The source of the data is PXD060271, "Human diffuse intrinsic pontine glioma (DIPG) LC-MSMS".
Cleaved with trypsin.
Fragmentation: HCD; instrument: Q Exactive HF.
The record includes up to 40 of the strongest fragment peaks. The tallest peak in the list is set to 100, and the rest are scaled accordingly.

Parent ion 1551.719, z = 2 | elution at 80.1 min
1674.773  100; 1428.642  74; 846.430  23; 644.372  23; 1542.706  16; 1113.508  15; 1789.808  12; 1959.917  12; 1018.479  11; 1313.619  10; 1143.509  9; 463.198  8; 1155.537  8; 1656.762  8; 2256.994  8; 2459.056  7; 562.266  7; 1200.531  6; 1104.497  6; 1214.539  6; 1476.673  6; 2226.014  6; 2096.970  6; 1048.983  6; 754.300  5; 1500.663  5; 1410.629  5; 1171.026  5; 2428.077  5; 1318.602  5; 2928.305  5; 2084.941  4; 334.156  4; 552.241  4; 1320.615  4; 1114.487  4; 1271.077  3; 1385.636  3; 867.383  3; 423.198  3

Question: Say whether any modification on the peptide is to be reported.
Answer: Negative.

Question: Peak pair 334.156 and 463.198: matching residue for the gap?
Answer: With a residue mass of 129.043, glutamate (E) matches the gap of 129.042.

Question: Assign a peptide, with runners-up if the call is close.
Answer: FWEVISDEHGIDPTGTYHGDSDLQLDR
Match probability: 0.99

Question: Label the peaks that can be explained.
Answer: 1674.773: y15, 1428.642: b12, 846.430: y7, 644.372: y5, 1542.706: prec-18^2, 1113.508: y20^2, 1789.808: y16, 1959.917: y18, 1018.479: y9, 1313.619: b11, 1143.509: b9, 463.198: b3, 1155.537: y10, 1656.762: y15-18, 2256.994: b20, 2459.056: b22, 562.266: b4, 1200.531: b10, 1104.497: y20-18^2, 1214.539: y22^2, 1476.673: y13, 2226.014: y20, 2096.970: y19, 1048.983: y19^2, 1410.629: b12-18, 1171.026: y21^2, 2428.077: y22, 1318.602: y11, 2928.305: b26, 2084.941: b18, 334.156: b2, 1320.615: y24^2, 1271.077: y23^2, 423.198: internal HGID

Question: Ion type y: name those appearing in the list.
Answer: y5, y7, y9, y10, y11, y13, y15, y16, y18, y19, y20, y21, y22, y23 and y24.

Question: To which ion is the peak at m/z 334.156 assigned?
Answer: That peak, m/z 334.156, is b2: the first 2 residues (FW), charge 1+.

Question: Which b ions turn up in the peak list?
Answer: b2, b3, b4, b9, b10, b11, b12, b18, b20, b22 and b26.

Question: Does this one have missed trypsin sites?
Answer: Zero missed sites.